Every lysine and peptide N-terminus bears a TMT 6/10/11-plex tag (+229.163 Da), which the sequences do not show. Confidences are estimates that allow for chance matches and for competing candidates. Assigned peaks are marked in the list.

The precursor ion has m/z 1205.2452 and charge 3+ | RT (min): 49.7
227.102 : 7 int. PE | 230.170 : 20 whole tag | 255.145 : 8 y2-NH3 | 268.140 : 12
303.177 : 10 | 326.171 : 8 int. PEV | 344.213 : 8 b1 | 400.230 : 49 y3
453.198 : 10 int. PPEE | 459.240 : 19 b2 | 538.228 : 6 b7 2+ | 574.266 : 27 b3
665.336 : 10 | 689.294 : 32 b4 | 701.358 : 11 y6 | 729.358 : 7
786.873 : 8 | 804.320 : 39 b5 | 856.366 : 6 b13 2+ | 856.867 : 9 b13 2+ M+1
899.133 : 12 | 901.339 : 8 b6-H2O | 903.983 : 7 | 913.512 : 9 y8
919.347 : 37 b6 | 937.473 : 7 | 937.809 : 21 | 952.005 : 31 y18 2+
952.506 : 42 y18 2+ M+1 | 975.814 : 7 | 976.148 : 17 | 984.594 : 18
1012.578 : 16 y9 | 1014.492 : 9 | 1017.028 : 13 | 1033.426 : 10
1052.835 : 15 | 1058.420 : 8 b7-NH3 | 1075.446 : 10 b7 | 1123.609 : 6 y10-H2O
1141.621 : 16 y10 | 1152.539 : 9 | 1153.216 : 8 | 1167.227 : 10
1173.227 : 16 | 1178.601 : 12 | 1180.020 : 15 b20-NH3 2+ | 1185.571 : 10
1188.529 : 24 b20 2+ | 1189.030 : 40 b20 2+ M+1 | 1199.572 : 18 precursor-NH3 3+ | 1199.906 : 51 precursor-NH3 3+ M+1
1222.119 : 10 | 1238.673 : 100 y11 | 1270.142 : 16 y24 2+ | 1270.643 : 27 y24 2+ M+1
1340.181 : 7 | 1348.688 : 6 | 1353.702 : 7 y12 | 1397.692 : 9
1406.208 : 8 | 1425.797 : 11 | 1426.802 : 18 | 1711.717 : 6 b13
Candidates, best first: {"NDDDDDRPSPPEEPAAGPRDPEVLVATEQRP": "99%"}
Modified residues: only the fixed ones
Monoisotopic mass: 3612.7131 Da
Mass error: +0.2 ppm
Explained intensity: 70%
Bond coverage: 15 of 30
Protein match: Proteasome subunit alpha type-1 (Prosalpha6, P12881)
Protein's organism: Drosophila melanogaster
Observed mass: 3612.714 Da

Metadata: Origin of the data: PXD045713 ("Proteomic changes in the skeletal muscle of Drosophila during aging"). The origin of the sample is Drosophila melanogaster. The sample: run type: fraction series; strain: w1118; material: thorax (skeletal muscle), male; mixed conditions: age 1 week and 8 weeks; fraction: 13. Proteins were digested with trypsin. Precursors were fragmented using HCD; instrument: Orbitrap Fusion.